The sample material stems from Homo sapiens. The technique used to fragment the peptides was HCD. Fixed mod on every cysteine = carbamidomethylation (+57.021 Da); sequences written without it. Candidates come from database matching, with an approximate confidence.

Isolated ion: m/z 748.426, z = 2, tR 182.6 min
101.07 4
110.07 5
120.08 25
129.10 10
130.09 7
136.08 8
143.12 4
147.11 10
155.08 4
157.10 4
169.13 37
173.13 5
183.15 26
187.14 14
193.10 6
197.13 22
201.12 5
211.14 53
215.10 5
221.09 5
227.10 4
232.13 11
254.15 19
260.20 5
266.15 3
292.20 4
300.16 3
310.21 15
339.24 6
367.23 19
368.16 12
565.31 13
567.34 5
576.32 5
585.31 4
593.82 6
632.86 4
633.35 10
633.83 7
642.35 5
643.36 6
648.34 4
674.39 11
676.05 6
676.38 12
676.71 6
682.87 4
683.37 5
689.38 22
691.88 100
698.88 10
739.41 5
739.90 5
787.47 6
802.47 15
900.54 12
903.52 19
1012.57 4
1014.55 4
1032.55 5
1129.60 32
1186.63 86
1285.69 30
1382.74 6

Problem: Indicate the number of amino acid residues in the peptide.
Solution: Peptide length = 14 residues.

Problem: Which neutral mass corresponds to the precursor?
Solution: Using (m/z − 1.00728) × 2, the mass is 1494.837 Da.

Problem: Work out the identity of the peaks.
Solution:
m/z 232.13: y2
m/z 689.38: y6
m/z 802.47: y7
m/z 903.52: y8
m/z 1032.55: y9
m/z 1129.60: y10
m/z 565.31: y10++
m/z 1186.63: y11
m/z 593.82: y11++
m/z 1285.69: y12
m/z 643.36: y12++
m/z 1382.74: y13
m/z 691.88: y13++
m/z 211.14: b2
m/z 310.21: b3
m/z 367.23: b4
m/z 567.34: b11++
m/z 632.86: b12++
m/z 215.10: y2-NH3
m/z 1014.55: y9-H2O
m/z 585.31: y11-NH3++
m/z 682.87: y13-H2O++
m/z 683.37: y13-NH3++
m/z 292.20: b3-H2O
m/z 676.38: b7-H2O
m/z 183.15: a2
m/z 339.24: a4
m/z 739.41: precursor-H2O++
m/z 739.90: precursor-NH3++
m/z 129.10: int(VG-CO)
m/z 155.08: int(GP)
m/z 157.10: int(VG)
m/z 169.13: int(PV-CO)
m/z 197.13: int(PV)
m/z 227.10: int(PE)
m/z 254.15: int(PVG)

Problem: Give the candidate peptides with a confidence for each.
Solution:
1. IPVGPETLGRIMNV	0.99

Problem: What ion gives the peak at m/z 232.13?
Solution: m/z 232.13 = y2; the last 2 residues (NV), charge 1+.